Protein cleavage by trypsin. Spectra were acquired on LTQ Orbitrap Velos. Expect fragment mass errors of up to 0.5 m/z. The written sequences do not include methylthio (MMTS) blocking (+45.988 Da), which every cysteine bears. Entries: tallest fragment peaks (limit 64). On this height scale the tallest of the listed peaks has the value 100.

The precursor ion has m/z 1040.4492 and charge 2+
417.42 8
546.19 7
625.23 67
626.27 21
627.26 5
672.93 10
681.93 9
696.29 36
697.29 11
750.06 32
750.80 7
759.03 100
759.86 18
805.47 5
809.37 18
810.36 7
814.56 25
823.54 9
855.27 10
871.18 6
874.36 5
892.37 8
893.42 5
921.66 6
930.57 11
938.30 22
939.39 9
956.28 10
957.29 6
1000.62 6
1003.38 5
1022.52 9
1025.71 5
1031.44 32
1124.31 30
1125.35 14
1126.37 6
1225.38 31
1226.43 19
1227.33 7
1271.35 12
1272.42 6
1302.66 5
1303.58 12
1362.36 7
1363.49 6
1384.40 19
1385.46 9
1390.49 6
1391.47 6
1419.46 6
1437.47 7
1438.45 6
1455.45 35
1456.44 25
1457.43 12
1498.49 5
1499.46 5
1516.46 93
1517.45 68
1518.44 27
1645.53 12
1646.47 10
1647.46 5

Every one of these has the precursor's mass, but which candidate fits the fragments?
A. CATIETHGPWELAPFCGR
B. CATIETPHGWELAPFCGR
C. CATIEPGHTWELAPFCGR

Candidate C.

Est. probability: 0.99
Ion assignments: b5-H2O 546.19, y5 625.23, y5 13C 626.27, y11 2+ 681.93, y6 696.29, y6 13C 697.29, y13 2+ 759.03, y7 809.37, y7 13C 810.36, y14 2+ 823.54, b8 855.27, y16 2+ 930.57, y8 938.30, y8 13C 939.39, b9 956.28, b9 13C 957.29, p-H2O 2+ 1031.44, y9 1124.31, y9 13C 1125.35, y10 1225.38, y10 13C 1226.43, b11 1271.35, b11 13C 1272.42, y11 1362.36, y11 13C 1363.49, b12 1384.40, b12 13C 1385.46, y12 1419.46, b13-H2O 1437.47, b13-H2O 13C 1438.45, b13 1455.45, b13 13C 1456.44, y13-H2O 1498.49, y13-NH3 1499.46, y13 1516.46, y13 13C 1517.45, y14 1645.53, y14 13C 1646.47